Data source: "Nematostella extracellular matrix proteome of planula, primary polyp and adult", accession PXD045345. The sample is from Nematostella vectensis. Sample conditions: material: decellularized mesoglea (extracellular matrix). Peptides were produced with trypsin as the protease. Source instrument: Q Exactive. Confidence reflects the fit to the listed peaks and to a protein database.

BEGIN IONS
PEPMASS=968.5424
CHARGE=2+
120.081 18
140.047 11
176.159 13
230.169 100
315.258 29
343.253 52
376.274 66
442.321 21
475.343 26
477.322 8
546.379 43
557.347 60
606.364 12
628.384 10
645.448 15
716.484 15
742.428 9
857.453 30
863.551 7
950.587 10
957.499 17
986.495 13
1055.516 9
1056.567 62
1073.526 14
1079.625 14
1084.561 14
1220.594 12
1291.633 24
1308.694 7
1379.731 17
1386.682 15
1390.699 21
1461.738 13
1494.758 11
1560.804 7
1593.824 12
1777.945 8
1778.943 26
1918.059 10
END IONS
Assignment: (+229.16)-IVDANDESFAVAVK(+229.16)
Confidence: firm, 99%
Chemical formula: C81[13C]8H144N18[15N]2O27; Mass error: -0.8 ppm; Share of listed intensity explained: 78%; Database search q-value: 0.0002; Organism: Nematostella vectensis; Observed mass: 1935.070 Da
Labelled peaks: 376.274: y1; 475.343: y2; 546.379: y3; 645.448: y4; 716.484: y5; 863.551: y6; 950.587: y7; 1079.625: y8; 1308.694: y10; 1379.731: y11; 1494.758: y12; 1593.824: y13; 343.253: b1; 442.321: b2; 557.347: b3; 628.384: b4; 742.428: b5; 857.453: b6; 986.495: b7; 1073.526: b8; 1220.594: b9; 1291.633: b10; 1390.699: b11; 1461.738: b12; 1560.804: b13; 1055.516: b8-18; 315.258: a1; 120.081: imm F; 230.169: intact tag